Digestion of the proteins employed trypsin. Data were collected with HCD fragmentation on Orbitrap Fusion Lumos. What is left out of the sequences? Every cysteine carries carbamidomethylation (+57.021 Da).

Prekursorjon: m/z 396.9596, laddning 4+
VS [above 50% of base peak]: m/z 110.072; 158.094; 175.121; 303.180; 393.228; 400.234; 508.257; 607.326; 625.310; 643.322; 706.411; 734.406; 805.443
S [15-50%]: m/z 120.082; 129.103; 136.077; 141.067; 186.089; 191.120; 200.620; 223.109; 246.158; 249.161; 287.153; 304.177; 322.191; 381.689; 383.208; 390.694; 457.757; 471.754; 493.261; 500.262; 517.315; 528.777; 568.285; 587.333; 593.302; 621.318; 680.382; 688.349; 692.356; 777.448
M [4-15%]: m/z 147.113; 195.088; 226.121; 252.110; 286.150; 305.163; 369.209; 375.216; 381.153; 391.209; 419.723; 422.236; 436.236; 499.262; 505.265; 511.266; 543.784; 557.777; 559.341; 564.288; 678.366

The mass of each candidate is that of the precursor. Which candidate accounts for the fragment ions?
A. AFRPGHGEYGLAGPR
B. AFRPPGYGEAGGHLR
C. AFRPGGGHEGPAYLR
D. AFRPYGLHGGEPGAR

D, namely AFRPYGLHGGEPGAR. Number of matched b and y ions: 6 for A, 3 for B, 6 for C and 15 for D.

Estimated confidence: 99%
Annotation:
303.180 y3
175.121 y1
158.094 y1-NH3
400.234 y4
643.322 y7
805.443 b7
110.072 imm(H)
625.310 y7-H2O
120.082 imm(F)
777.448 a7
528.777 b10²⁺
471.754 b8²⁺
200.620 y4²⁺
304.177 FR internal
500.262 b9²⁺
390.694 y8²⁺
593.302 b11²⁺
191.120 a2
246.158 y2
383.208 y4-NH3
136.077 imm(Y)
568.285 y6-H2O
381.689 y8-H2O²⁺
692.356 b6
375.216 b3
195.088 HG internal
286.150 y3-NH3
511.266 y5-H2O
381.153 HGGE internal
505.265 y14³⁺
252.110 HGG internal
226.121 PGA internal